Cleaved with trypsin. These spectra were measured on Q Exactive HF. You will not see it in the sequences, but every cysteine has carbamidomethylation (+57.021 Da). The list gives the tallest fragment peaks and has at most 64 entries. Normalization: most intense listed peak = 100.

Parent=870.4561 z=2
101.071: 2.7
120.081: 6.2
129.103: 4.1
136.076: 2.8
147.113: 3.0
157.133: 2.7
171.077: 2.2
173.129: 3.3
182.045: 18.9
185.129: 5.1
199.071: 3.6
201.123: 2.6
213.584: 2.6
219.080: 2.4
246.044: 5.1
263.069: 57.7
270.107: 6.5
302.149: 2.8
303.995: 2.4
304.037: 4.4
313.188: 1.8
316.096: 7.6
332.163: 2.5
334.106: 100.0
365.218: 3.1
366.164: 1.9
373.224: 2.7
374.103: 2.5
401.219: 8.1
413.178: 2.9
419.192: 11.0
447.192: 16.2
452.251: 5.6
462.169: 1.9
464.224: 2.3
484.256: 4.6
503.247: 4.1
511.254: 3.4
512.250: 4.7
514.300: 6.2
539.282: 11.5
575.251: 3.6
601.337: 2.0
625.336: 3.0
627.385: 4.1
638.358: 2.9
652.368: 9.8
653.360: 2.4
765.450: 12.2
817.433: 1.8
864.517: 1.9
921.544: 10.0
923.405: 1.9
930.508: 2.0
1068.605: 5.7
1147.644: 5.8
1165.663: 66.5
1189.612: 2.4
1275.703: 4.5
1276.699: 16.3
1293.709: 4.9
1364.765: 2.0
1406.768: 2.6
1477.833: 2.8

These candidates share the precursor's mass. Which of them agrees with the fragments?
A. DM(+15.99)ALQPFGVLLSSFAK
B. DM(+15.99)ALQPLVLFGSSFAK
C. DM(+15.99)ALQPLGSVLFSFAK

(A)

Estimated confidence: near certain
Explained peaks:
m/z 147.113: y1
m/z 365.218: y3
m/z 452.251: y4
m/z 539.282: y5
m/z 652.368: y6
m/z 765.450: y7
m/z 864.517: y8
m/z 921.544: y9
m/z 1068.605: y10
m/z 1165.663: y11
m/z 1293.709: y12
m/z 1477.833: y14
m/z 263.069: b2
m/z 334.106: b3
m/z 447.192: b4
m/z 575.251: b5
m/z 129.103: y1-H2O
m/z 201.123: y2-NH3
m/z 1147.644: y11-H2O
m/z 1275.703: y12-H2O
m/z 1276.699: y12-NH3
m/z 638.358: y12-H2O^2+
m/z 199.071: b2-CH4SO
m/z 270.107: b3-CH4SO
m/z 316.096: b3-H2O
m/z 511.254: b5-CH4SO
m/z 157.133: internal AL-CO
m/z 185.129: internal AL
m/z 219.080: internal M(+15.99)A
m/z 302.149: internal PFG
m/z 313.188: internal ALQ
m/z 332.163: internal M(+15.99)AL
m/z 401.219: internal PFGV
m/z 514.300: internal PFGVL
m/z 627.385: internal PFGVLL
m/z 101.071: immonium Q
m/z 120.081: immonium F